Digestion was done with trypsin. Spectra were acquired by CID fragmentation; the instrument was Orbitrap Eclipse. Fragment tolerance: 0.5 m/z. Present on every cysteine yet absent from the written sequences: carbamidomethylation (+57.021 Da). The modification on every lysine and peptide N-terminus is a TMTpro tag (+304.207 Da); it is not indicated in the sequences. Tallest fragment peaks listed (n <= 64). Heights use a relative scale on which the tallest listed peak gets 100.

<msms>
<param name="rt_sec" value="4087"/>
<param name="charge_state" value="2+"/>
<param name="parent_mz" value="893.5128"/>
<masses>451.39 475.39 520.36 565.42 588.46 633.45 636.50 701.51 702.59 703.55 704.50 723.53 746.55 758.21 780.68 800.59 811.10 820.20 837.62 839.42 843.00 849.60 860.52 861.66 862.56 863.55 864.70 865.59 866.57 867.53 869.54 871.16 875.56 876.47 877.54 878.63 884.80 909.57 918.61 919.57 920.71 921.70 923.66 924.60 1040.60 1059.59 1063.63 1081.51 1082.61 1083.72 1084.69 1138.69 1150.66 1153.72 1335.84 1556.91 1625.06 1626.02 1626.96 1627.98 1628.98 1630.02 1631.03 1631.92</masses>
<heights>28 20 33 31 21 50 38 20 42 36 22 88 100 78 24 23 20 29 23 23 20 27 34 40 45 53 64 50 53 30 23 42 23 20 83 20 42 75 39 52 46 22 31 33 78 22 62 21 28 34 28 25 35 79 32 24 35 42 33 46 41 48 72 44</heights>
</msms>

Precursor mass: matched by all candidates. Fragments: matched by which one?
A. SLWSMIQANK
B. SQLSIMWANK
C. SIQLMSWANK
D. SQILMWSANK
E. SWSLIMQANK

D, i.e. SQILMWSANK.

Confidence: 99%
Peak identities:
y(1): 451.39
b(2): 520.36
y(2): 565.42
b(3): 633.45
y(3): 636.50
y(4): 723.53
b(4): 746.55
a(5): 849.60
b(5): 877.54
b(5) 13C: 878.63
precursor-H2O++: 884.80
y(5): 909.57
y(6): 1040.60
b(6): 1063.63
b(7): 1150.66
y(7): 1153.72
b(9): 1335.84